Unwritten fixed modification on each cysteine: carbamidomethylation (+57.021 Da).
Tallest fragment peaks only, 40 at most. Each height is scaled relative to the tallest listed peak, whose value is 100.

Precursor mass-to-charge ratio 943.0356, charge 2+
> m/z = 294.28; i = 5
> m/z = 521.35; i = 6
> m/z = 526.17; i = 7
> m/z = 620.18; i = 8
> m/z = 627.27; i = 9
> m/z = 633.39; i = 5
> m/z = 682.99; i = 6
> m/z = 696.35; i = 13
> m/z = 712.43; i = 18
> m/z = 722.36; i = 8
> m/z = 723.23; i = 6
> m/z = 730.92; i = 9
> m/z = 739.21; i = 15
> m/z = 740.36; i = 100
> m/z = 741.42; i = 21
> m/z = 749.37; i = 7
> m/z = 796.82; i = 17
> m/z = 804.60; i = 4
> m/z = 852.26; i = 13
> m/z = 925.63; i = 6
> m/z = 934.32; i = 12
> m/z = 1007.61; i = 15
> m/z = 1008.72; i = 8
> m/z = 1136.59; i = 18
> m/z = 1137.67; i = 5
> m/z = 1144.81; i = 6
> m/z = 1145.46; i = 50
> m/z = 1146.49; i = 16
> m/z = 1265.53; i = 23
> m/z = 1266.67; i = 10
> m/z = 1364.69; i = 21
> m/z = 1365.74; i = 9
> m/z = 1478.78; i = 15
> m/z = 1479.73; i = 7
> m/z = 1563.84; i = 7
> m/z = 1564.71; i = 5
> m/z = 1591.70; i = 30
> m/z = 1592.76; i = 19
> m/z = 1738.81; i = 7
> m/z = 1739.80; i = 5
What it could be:
1. RVGVNTIPGIEEVNIFK - 0.99
PTMs: none
Molecular formula: C85H141N23O25
Error: +5.2 ppm
Explained intensity: 84%
Bond coverage: 10 of 16
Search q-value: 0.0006
Measured neutral mass: 1884.057 Da
Peak identities:
294.28,y2
521.35,y4
526.17,b5
620.18,y5
627.27,b6
633.39,b12++
682.99,b13++
712.43,a7
722.36,b7-H2O
740.36,b7
741.42,b7 isotope
749.37,y6
796.82,b15++
1007.61,b10
1008.72,b10 isotope
1136.59,b11
1137.67,b11 isotope
1145.46,y10
1146.49,y10 isotope
1265.53,b12
1266.67,b12 isotope
1364.69,b13
1365.74,b13 isotope
1478.78,b14
1479.73,b14 isotope
1563.84,a15
1591.70,b15
1592.76,b15 isotope
1738.81,b16
1739.80,b16 isotope

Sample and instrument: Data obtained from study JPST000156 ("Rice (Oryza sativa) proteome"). Sample source (organism): Oryza sativa. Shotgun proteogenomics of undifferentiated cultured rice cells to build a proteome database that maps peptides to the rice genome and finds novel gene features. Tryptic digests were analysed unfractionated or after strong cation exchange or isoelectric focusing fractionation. The sample: material: undifferentiated cultured cells; extract: tryptic digest; fraction: IEF fraction 4. Protein digestion was performed with trypsin. Acquired on LTQ Orbitrap. Fragment tolerance: 0.5 m/z.